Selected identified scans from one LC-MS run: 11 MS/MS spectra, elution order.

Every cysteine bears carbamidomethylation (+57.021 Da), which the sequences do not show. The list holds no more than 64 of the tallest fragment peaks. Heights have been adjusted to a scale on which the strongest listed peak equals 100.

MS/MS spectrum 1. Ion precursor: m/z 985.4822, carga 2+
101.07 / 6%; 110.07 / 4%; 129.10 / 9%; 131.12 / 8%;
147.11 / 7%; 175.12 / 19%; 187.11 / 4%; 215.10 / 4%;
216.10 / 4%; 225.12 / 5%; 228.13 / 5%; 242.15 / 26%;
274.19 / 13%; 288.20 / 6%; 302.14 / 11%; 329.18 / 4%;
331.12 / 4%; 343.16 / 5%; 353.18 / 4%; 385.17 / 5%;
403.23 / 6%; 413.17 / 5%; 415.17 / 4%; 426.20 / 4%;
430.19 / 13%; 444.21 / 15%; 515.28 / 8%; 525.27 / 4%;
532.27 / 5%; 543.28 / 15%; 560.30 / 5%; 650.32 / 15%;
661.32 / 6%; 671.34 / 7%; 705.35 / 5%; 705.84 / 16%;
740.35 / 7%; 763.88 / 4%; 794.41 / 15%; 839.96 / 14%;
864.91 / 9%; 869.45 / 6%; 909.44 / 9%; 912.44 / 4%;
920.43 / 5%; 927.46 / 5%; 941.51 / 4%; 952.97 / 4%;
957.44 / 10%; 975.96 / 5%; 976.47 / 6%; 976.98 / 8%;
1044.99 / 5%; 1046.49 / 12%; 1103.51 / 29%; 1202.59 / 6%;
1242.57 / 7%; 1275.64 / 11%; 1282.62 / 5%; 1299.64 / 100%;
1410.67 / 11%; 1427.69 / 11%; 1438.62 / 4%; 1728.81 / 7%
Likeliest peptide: LQSDVQPVGHDYVEEVR, probability 0.99
Chemical formula: C85H132N24O30; Calculated mass: 1968.9541 Da; Bonds covered: 14 of 16
Assigned peaks: imm Q at 101.07 | imm H at 110.07 | y1 at 175.12 | internal-DV-CO at 187.11 | internal-DV at 215.10 | internal-QS at 216.10 | b2-NH3 at 225.12 | internal-VQ at 228.13 | b2 at 242.15 | y2 at 274.19 | internal-SDV at 302.14 | b3 at 329.18 | internal-QSD at 331.12 | internal-DVQ at 343.16 | y3 at 403.23 | b4-H2O at 426.20 | internal-QSDV at 430.19 | b4 at 444.21 | a5 at 515.28 | b5-H2O at 525.27 | y4 at 532.27 | b5 at 543.28 | y11 2+ at 650.32 | b6 at 671.34 | y12-H2O 2+ at 705.35 | y12-NH3 2+ at 705.84 | y13 2+ at 763.88 | y6 at 794.41 | y15 2+ at 864.91 | y7 at 909.44 | y16-NH3 2+ at 920.43 | prec-H2O 2+ at 976.47 | prec-NH3 2+ at 976.98 | y8 at 1046.49 | y9 at 1103.51 | y10 at 1202.59 | y11 at 1299.64 | y12-NH3 at 1410.67 | y12 at 1427.69 | y15 at 1728.81

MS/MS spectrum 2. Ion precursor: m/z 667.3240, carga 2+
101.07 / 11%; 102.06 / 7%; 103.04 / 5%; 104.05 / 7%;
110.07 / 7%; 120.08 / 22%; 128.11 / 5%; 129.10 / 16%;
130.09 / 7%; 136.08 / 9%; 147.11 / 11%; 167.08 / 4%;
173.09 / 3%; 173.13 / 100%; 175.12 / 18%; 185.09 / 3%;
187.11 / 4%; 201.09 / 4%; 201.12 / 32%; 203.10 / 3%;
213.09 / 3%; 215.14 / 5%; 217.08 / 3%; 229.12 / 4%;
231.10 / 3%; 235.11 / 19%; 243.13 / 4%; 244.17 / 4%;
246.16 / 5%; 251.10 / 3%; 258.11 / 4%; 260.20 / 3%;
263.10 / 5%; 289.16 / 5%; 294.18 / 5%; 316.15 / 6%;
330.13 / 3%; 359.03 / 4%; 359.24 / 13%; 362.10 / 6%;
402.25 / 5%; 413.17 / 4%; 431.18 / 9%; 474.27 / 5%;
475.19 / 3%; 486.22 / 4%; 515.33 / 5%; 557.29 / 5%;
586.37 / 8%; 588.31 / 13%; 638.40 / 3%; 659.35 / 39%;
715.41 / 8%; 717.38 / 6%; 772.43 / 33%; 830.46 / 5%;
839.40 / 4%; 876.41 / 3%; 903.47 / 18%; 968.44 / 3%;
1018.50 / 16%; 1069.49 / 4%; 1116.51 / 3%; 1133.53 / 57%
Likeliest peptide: TVDDMLANDIAR, probability 0.99
Chemical formula: C54H92N16O21S; Calculated mass: 1332.6344 Da; Bonds covered: 10 of 11
Assigned peaks: imm M at 104.05 | a2 at 173.13 | y1 at 175.12 | b2 at 201.12 | internal-DI at 229.12 | y2 at 246.16 | b3 at 316.15 | internal-VDD at 330.13 | y3 at 359.24 | internal-DDM at 362.10 | b4-H2O at 413.17 | b4 at 431.18 | y4 at 474.27 | internal-DDML at 475.19 | y5 at 588.31 | y6 at 659.35 | y7 at 772.43 | y8 at 903.47 | y9 at 1018.50 | y10-NH3 at 1116.51 | y10 at 1133.53

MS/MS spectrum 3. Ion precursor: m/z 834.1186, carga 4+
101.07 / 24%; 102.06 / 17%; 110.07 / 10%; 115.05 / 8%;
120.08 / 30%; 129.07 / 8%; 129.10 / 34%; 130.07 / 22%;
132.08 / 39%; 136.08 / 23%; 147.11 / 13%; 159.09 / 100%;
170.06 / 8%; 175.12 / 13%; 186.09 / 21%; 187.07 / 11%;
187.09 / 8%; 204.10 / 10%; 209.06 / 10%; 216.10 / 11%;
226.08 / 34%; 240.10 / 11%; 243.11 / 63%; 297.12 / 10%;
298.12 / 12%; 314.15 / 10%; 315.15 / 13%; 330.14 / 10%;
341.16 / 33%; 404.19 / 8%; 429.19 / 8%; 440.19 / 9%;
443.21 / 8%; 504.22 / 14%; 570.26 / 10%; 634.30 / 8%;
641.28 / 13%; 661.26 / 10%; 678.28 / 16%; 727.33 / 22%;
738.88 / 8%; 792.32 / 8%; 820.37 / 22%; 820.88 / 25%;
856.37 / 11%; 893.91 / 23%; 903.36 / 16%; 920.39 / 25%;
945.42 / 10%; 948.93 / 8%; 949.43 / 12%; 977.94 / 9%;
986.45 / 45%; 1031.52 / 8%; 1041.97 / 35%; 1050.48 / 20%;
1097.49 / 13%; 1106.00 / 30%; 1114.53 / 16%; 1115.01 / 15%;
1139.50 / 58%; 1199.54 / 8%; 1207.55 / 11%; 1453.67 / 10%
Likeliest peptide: NQSQGYNQWQQGQFWGQ[Deamidated]KPWSQHYHQG, probability 0.99
Chemical formula: C150H197N45O44; Calculated mass: 3332.4561 Da; Bonds covered: 17 of 26
Assigned peaks: imm Q at 101.07 | imm H at 110.07 | imm F at 120.08 | imm Y at 136.08 | imm W at 159.09 | y2-H2O at 186.09 | y2-NH3 at 187.07 | y2 at 204.10 | internal-QS at 216.10 | b2-NH3 at 226.08 | b2 at 243.11 | internal-QQG at 314.15 | internal-QW at 315.15 | b3 at 330.14 | y3 at 341.16 | internal-NQW at 429.19 | b4-H2O at 440.19 | y4 at 504.22 | y9 2+ at 570.26 | y10 2+ at 634.30 | y5 at 641.28 | b6-NH3 at 661.26 | b6 at 678.28 | y12 2+ at 727.33 | b7 at 792.32 | y13 2+ at 820.37 | y13 2+ 13C at 820.88 | y7 at 856.37 | y14 2+ at 893.91 | b8-NH3 at 903.36 | b8 at 920.39 | y15-H2O 2+ at 948.93 | y15-NH3 2+ at 949.43 | y16-NH3 2+ at 977.94 | y16 2+ at 986.45 | y17-NH3 2+ at 1041.97 | y17 2+ at 1050.48 | y18-NH3 2+ at 1106.00 | y9 at 1139.50 | y19 2+ at 1207.55 | y12 at 1453.67

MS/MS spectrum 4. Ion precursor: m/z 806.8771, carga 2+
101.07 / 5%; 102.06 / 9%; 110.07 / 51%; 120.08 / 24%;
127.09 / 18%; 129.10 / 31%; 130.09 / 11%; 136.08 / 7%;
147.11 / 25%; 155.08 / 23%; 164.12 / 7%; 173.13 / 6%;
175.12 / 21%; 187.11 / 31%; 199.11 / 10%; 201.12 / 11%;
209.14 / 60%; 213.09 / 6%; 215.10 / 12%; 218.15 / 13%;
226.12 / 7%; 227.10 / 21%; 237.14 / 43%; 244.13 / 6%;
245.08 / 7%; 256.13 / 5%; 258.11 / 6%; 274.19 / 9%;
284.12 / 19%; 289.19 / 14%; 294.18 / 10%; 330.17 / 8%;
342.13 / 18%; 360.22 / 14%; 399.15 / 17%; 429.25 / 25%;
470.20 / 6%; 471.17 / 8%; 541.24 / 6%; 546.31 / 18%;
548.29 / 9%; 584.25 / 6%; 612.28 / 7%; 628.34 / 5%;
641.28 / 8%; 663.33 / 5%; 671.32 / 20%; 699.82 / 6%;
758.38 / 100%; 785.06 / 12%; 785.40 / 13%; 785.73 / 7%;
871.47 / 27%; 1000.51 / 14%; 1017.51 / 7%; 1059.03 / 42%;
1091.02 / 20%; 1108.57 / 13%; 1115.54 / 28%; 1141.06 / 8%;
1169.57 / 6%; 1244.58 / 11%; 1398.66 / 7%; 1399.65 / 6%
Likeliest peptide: DVGPEDELPDWAAAK, probability 0.99
Chemical formula: C71H105N17O26; Calculated mass: 1611.7417 Da; Bonds covered: 12 of 14
Assigned peaks: imm E at 102.06 | y1-H2O at 129.10 | y1-NH3 at 130.09 | y1 at 147.11 | a2 at 187.11 | y2-NH3 at 201.12 | b2 at 215.10 | y2 at 218.15 | a3 at 244.13 | internal-GPE at 284.12 | y3 at 289.19 | internal-PED at 342.13 | y4 at 360.22 | internal-GPED at 399.15 | internal-PDWA at 470.20 | internal-PEDE at 471.17 | internal-PDWAA at 541.24 | y5 at 546.31 | internal-PDWAAA at 612.28 | y12 2+ at 671.32 | y13 2+ at 699.82 | y7 at 758.38 | y8 at 871.47 | y9 at 1000.51 | y10 at 1115.54 | y11 at 1244.58 | y13 at 1398.66

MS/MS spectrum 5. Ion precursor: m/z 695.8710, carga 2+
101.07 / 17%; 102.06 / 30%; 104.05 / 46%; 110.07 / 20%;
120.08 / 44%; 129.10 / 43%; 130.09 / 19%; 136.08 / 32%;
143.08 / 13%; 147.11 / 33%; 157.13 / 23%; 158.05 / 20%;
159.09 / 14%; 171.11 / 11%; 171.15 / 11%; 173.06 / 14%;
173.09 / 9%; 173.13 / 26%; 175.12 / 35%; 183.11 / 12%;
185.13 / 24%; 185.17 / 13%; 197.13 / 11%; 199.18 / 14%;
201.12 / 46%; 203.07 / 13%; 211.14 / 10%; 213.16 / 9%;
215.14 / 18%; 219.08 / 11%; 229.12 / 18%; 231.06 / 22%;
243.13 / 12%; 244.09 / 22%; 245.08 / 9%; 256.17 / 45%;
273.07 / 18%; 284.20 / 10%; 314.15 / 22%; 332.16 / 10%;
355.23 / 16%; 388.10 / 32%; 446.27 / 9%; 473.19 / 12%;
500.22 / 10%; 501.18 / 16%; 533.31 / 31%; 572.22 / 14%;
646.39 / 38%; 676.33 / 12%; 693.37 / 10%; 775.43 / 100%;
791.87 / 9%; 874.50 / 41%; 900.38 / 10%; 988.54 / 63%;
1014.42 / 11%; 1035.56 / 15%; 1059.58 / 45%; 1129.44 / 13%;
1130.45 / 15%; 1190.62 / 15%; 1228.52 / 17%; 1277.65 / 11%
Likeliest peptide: LSMANVELSSLAR, probability 0.99
Chemical formula: C58H103N17O20S; Calculated mass: 1389.7286 Da; Bonds covered: 10 of 12
Assigned peaks: imm E at 102.06 | imm M at 104.05 | internal-LA-CO at 157.13 | a2 at 173.13 | y1 at 175.12 | b2-H2O at 183.11 | internal-LA at 185.13 | b2 at 201.12 | internal-EL-CO at 215.14 | internal-SM at 219.08 | internal-VE at 229.12 | internal-EL at 243.13 | b3-H2O at 314.15 | b3 at 332.16 | y4 at 446.27 | b5-NH3 at 500.22 | y5 at 533.31 | y6 at 646.39 | y7 at 775.43 | y8 at 874.50 | y9 at 988.54 | y10 at 1059.58 | y11 at 1190.62 | y12 at 1277.65

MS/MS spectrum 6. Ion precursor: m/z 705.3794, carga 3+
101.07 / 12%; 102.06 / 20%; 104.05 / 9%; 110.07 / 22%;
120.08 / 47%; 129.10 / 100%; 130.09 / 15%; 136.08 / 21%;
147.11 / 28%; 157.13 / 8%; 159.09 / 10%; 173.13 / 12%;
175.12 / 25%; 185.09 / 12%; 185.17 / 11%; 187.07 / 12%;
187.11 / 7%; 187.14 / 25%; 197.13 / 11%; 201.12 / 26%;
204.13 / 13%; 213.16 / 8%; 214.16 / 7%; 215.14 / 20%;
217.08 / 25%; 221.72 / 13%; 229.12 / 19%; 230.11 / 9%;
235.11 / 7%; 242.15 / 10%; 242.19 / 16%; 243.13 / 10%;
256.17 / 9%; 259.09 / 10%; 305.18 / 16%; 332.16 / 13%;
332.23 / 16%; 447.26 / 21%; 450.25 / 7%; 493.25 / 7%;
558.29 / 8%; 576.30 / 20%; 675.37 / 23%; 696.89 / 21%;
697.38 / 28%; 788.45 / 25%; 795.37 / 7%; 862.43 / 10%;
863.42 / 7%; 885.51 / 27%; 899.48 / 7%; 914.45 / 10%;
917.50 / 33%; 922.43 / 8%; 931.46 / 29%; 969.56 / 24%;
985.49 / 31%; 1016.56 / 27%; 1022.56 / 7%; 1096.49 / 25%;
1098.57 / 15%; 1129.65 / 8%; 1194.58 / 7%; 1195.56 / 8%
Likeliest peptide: LKEEVGEEAIVELVEN[Deamidated]GKK, probability 0.99
Chemical formula: C92H156N22O34; Calculated mass: 2113.1154 Da; Bonds covered: 11 of 18
Assigned peaks: imm E at 102.06 | y1-H2O at 129.10 | y1-NH3 at 130.09 | y1 at 147.11 | b2 at 242.19 | y3 at 332.23 | y4 at 447.26 | y8-H2O 2+ at 450.25 | b9 2+ at 493.25 | y5-H2O at 558.29 | y5 at 576.30 | y6 at 675.37 | y7 at 788.45 | y8-H2O at 899.48 | b8 at 914.45 | y8 at 917.50 | b9 at 985.49 | y9 at 1016.56 | b10 at 1098.57 | y10 at 1129.65

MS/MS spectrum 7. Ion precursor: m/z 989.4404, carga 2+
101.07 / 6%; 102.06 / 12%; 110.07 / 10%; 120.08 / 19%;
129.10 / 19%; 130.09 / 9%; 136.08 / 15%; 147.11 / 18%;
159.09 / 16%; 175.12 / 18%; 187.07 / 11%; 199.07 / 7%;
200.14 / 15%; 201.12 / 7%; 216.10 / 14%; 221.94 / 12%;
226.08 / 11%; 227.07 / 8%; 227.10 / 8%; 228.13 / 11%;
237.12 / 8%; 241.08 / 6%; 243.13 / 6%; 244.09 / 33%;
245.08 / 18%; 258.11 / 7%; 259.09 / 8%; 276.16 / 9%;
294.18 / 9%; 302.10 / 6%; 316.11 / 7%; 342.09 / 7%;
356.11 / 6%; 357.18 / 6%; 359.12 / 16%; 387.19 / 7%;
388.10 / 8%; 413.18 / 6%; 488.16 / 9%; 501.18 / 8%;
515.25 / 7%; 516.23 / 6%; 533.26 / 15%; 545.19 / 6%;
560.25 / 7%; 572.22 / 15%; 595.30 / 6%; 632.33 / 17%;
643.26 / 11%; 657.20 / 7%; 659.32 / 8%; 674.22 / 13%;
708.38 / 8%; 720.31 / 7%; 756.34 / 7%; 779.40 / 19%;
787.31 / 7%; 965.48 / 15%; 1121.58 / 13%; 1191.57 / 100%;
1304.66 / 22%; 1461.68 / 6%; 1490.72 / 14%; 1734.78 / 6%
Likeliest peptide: NEDEGELPEWFVQEEK, probability 0.99
Chemical formula: C87H124N20O33; Calculated mass: 1976.8640 Da; Bonds covered: 12 of 15
Assigned peaks: imm Q at 101.07 | imm E at 102.06 | imm F at 120.08 | y1-H2O at 129.10 | y1-NH3 at 130.09 | y1 at 147.11 | imm W at 159.09 | internal-EG at 187.07 | internal-VQ-CO at 200.14 | a2 at 216.10 | b2-H2O at 226.08 | b2-NH3 at 227.07 | internal-PE at 227.10 | internal-VQ at 228.13 | internal-EE-H2O at 241.08 | internal-EL at 243.13 | b2 at 244.09 | internal-ED at 245.08 | internal-QE at 258.11 | internal-EE at 259.09 | y2 at 276.16 | internal-DEG at 302.10 | internal-EGE at 316.11 | b3-NH3 at 342.09 | internal-VQE at 357.18 | b3 at 359.12 | y3-H2O at 387.19 | internal-PEW at 413.18 | b4 at 488.16 | y4-H2O at 515.25 | y4-NH3 at 516.23 | y4 at 533.26 | b5 at 545.19 | internal-PEWF at 560.25 | y5 at 632.33 | b6-NH3 at 657.20 | internal-PEWFV at 659.32 | b6 at 674.22 | y6 at 779.40 | b7 at 787.31 | y7 at 965.48 | y9 at 1191.57 | y10 at 1304.66 | y12 at 1490.72 | y14 at 1734.78

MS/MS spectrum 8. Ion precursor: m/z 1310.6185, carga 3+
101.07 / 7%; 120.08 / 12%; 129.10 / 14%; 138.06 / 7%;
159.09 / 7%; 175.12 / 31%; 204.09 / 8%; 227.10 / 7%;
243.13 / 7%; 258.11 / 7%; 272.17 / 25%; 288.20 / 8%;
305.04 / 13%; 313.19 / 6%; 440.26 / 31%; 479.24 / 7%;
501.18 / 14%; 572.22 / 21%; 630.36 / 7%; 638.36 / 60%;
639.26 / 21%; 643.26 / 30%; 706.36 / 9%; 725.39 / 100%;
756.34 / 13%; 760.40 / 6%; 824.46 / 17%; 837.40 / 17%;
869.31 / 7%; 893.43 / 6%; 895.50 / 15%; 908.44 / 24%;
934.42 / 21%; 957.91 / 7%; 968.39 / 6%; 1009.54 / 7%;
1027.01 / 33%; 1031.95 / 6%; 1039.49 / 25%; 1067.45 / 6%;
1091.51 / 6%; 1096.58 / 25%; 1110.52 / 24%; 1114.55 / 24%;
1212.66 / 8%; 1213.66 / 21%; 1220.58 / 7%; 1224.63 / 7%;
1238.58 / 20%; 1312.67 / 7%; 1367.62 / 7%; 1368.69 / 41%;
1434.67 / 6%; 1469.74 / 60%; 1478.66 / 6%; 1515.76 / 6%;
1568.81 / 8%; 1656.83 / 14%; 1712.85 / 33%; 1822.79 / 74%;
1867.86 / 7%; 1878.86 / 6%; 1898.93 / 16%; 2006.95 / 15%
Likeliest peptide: GVAHNNLMAMAQETGDNLYWGSVTGSQSNAVSPTPAPR as its M+1 isotope, probability 0.90
Chemical formula: C166H258N50O57S2; Calculated mass: 3927.8268 Da; Bonds covered: 24 of 37
Assigned peaks: imm Q at 101.07 | a2 at 129.10 | imm W at 159.09 | y1 at 175.12 | internal-QE at 258.11 | y2 at 272.17 | y4 at 440.26 | b5 at 479.24 | y6 at 638.36 | b7 at 706.36 | y7 at 725.39 | y8 at 824.46 | b8 at 837.40 | y9 at 895.50 | b9 at 908.44 | b18 2+ at 934.42 | y10 at 1009.54 | b10 at 1039.49 | y11 at 1096.58 | b11 at 1110.52 | b12-H2O at 1220.58 | y12 at 1224.63 | b12 at 1238.58 | b13 at 1367.62 | y14 at 1368.69 | y15 at 1469.74 | y16 at 1568.81 | y18 at 1712.85 | b18 at 1867.86 | y19 at 1898.93

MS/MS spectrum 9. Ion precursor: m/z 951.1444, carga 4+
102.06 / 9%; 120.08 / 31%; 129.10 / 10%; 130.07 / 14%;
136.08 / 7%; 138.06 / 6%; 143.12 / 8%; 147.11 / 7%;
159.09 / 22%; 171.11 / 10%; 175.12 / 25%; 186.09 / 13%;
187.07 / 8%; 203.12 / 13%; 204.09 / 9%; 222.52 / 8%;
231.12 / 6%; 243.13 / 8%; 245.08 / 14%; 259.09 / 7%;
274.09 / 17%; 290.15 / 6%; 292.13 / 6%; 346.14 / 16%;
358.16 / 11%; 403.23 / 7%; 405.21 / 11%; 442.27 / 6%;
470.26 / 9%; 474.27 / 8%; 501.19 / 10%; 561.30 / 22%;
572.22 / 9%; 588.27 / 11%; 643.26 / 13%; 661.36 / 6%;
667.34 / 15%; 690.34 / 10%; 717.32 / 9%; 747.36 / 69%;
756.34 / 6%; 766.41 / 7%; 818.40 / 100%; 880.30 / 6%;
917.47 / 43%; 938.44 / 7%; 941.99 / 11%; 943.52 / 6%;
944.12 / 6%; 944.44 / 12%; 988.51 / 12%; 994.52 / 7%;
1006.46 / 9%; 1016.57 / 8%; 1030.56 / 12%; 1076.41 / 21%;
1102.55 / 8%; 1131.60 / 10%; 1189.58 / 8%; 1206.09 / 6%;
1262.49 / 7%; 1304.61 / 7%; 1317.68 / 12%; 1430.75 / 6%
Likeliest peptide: MVDLEEDEDWANADELEDDDFDSNAVAGESALDR as its M+1 isotope, probability 0.90
Chemical formula: C156H230N40O69S; Calculated mass: 3799.5439 Da; Bonds covered: 19 of 33
Assigned peaks: imm E at 102.06 | imm F at 120.08 | internal-AV-CO at 143.12 | imm W at 159.09 | internal-AV at 171.11 | y1 at 175.12 | internal-AN at 186.09 | internal-AD at 187.07 | a2 at 203.12 | b2 at 231.12 | internal-LE at 243.13 | internal-ED at 245.08 | internal-EE at 259.09 | y2 at 290.15 | b3 at 346.14 | internal-DLE at 358.16 | y3 at 403.23 | y4 at 474.27 | y5 at 561.30 | b5 at 588.27 | y6 at 690.34 | b6 at 717.32 | y7 at 747.36 | y8 at 818.40 | y9 at 917.47 | y10 at 988.51 | b9 at 1076.41 | y11 at 1102.55 | y12 at 1189.58 | b10 at 1262.49 | y13 at 1304.61

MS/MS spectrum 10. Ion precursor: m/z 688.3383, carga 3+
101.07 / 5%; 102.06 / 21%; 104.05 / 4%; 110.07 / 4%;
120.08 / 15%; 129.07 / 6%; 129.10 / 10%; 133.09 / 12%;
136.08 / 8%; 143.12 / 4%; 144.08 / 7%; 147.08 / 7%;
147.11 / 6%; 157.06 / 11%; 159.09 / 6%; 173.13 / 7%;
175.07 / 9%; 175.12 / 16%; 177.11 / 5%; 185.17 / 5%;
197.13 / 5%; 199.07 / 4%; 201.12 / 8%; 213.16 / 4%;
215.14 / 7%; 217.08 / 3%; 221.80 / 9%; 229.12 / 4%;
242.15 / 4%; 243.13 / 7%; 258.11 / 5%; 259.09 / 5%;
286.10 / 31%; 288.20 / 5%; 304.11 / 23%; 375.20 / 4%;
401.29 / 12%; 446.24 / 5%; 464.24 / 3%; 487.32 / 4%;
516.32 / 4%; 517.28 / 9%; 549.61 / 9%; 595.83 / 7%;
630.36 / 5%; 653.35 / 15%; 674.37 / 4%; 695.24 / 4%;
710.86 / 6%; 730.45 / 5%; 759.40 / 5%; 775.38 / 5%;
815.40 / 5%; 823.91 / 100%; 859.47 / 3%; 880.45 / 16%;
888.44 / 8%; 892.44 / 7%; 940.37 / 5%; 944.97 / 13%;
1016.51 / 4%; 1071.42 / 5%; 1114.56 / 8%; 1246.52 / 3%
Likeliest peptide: SSELPEDDRELFEDLLR, probability 0.99
Chemical formula: C88H139N23O34; Calculated mass: 2061.9855 Da; Bonds covered: 11 of 16
Assigned peaks: imm E at 102.06 | imm F at 120.08 | a2 at 147.08 | b2-H2O at 157.06 | b2 at 175.07 | y1 at 175.12 | internal-SE-H2O at 199.07 | internal-DL-CO at 201.12 | internal-EL-CO at 215.14 | internal-SE at 217.08 | internal-DL at 229.12 | internal-EL at 243.13 | b3-H2O at 286.10 | y2 at 288.20 | b3 at 304.11 | y3 at 401.29 | y4 at 516.32 | y9 2+ at 595.83 | y10 2+ at 653.35 | y11 2+ at 710.86 | y12 2+ at 775.38 | y13-NH3 2+ at 815.40 | y13 2+ at 823.91 | y14 2+ at 880.45 | y15 2+ at 944.97

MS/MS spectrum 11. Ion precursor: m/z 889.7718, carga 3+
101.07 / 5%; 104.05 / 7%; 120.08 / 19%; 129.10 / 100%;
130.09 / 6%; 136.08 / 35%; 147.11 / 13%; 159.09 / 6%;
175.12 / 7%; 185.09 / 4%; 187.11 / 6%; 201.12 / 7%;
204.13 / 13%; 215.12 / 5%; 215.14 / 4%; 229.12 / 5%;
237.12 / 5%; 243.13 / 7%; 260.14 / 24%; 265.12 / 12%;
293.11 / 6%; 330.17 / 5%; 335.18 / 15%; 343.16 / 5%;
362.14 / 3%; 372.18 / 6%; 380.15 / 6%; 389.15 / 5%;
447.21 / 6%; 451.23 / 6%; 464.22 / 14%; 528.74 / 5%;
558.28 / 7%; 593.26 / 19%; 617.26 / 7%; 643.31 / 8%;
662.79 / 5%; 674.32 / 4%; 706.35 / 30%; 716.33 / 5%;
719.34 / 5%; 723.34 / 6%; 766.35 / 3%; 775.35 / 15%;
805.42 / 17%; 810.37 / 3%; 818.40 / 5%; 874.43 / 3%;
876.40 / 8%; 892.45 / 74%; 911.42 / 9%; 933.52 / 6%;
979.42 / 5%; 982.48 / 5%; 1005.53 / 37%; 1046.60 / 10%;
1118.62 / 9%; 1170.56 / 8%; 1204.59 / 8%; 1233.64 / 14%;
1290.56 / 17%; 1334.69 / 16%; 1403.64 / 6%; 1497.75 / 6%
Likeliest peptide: MKPPGAQGSQSTYTDLLSVIEEMGK, probability 0.99
Chemical formula: C114H187N29O40S2; Calculated mass: 2666.2932 Da; Bonds covered: 15 of 24
Assigned peaks: imm Q at 101.07 | imm M at 104.05 | y1-H2O at 129.10 | y1-NH3 at 130.09 | imm Y at 136.08 | y1 at 147.11 | y2-NH3 at 187.11 | internal-LS at 201.12 | y2 at 204.13 | internal-IE-CO at 215.14 | internal-DL at 229.12 | internal-TY-CO at 237.12 | internal-IE at 243.13 | b2 at 260.14 | internal-TY at 265.12 | internal-TDL at 330.17 | y3 at 335.18 | internal-YTD-H2O at 362.14 | internal-IEE at 372.18 | internal-YTD at 380.15 | internal-PPGAQ at 451.23 | y4 at 464.22 | y5 at 593.26 | y6 at 706.35 | b15-H2O 2+ at 766.35 | b15 2+ at 775.35 | y7 at 805.42 | y8-H2O at 874.43 | y8 at 892.45 | b10 at 982.48 | y9 at 1005.53 | y10 at 1118.62 | b12 at 1170.56 | y23 2+ at 1204.59 | y11 at 1233.64 | y12 at 1334.69 | y13 at 1497.75

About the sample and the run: The analysed material came from Homo sapiens. Recorded for this sample: material: kidney tissue; method: LC-MS/MS, Q Exactive HF. Fragmented by HCD.